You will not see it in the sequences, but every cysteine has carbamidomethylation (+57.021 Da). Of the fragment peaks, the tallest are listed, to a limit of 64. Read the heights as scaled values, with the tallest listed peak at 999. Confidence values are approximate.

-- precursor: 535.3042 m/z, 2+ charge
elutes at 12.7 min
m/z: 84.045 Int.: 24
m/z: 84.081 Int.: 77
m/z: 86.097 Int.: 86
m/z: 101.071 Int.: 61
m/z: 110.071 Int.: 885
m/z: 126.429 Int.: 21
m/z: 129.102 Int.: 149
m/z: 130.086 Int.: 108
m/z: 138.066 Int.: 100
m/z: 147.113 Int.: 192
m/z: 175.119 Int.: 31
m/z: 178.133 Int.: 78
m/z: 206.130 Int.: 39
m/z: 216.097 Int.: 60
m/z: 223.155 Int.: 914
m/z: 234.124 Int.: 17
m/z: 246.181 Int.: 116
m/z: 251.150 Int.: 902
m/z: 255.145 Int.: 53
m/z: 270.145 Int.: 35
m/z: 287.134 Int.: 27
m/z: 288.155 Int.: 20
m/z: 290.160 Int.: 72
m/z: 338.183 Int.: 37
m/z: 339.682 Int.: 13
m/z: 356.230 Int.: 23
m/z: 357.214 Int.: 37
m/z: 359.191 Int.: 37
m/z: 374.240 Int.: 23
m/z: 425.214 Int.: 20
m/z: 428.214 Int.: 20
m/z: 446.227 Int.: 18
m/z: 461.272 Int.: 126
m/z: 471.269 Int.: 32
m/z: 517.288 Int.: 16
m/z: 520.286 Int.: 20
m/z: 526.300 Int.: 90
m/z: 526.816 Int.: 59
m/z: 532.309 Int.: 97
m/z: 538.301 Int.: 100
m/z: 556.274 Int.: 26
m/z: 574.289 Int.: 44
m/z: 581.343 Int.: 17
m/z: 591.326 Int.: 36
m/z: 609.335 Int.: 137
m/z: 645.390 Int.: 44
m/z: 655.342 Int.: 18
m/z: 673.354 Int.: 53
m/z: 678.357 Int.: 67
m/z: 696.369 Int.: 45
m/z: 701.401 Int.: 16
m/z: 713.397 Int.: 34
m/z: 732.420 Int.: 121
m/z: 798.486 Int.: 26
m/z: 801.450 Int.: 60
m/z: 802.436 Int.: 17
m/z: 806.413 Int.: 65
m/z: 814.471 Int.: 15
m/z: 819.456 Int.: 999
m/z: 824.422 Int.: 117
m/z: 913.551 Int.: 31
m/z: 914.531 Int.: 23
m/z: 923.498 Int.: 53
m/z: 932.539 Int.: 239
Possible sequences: {"HLSSLASQVK": 0.99}
Error: +1.0 ppm; Bond coverage: 9 of 9; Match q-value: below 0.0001; Neutral mass: 1068.594 Da; Residues whose order the peaks leave open: none
Ions assigned: 84.045 (Imm-Q-NH3) | 84.081 (Imm-K-NH3) | 86.097 (Imm-L/I) | 101.071 (Imm-Q) | 110.071 (Imm-H) | 129.102 (y1-H2O) | 130.086 (y1-NH3) | 147.113 (y1) | 216.097 (int. SQ) | 223.155 (a2) | 246.181 (y2) | 251.150 (b2) | 270.145 (int. LSS-H2O) | 287.134 (int. ASQ) | 288.155 (int. LSS) | 338.183 (b3) | 339.682 (b7-H2O++) | 356.230 (y3-H2O) | 357.214 (y3-NH3) | 359.191 (int. SSLA) | 374.240 (y3) | 425.214 (b4) | 461.272 (y4) | 520.286 (b5-H2O) | 526.300 (precursor-H2O++) | 532.309 (y5) | 538.301 (b5) | 581.343 (a6) | 591.326 (b6-H2O) | 609.335 (b6) | 645.390 (y6) | 678.357 (b7-H2O) | 696.369 (b7) | 732.420 (y7) | 801.450 (y8-H2O) | 802.436 (y8-NH3) | 806.413 (b8-H2O) | 819.456 (y8) | 824.422 (b8) | 914.531 (y9-H2O) | 923.498 (b9) | 932.539 (y9)

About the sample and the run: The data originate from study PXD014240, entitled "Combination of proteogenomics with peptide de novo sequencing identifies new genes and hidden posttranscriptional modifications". This one is from Sordaria macrospora. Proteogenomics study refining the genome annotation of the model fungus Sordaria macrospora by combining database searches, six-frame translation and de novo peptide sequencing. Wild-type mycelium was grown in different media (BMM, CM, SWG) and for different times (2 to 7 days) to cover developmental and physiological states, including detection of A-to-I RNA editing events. Conditions of this sample: strain: R19027 (wild type); genotype: wild type; genome: PRJNA391581; material: mycelium; time: 7 days; medium: BMM liquid medium; method: trypsin digestion, pH 8. Proteins were subjected to digestion with trypsin.